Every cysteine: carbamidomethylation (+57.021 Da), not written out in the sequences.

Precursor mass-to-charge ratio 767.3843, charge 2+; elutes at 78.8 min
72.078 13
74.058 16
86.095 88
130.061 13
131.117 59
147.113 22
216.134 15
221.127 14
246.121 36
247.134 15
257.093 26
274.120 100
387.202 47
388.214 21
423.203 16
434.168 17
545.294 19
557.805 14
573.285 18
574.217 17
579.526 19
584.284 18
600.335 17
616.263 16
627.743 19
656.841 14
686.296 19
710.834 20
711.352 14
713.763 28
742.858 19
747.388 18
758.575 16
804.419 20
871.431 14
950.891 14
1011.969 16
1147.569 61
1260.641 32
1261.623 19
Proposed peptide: ICLWDVSALAEEK (confidence 99%)
Elemental formula: C68H108N16O22S
Theoretical neutral mass: 1532.7545 Da
Matched intensity: 42%
Bond coverage: 6 of 12
Source protein: WD-40 repeat-containing protein MSI3 (L484_008382, W9RXI4)
Position in protein: 189-201
Measured neutral mass: 1532.754 Da
Stretches of unproven order: D5-V6, S7-E12
Identified fragments:
- 274.120: b2+
- 86.095: imm L/I
- 1147.569: y10+
- 387.202: b3+
- 1260.641: y11+
- 147.113: y1+
- 710.834: y12++
- 747.388: y7+
- 573.285: b4+
- 72.078: imm V

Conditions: Sample from Morus alba. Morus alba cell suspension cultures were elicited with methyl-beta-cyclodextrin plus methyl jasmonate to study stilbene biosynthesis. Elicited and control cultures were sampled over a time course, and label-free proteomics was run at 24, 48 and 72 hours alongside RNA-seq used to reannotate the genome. Sample conditions: material: suspension culture cells; extract: total protein, phenol extraction, tryptic digest; time: 24 h. Protease: trypsin. Acquisition details: instrument 6550 iFunnel Q-TOF LC/MS, fragmentation CID.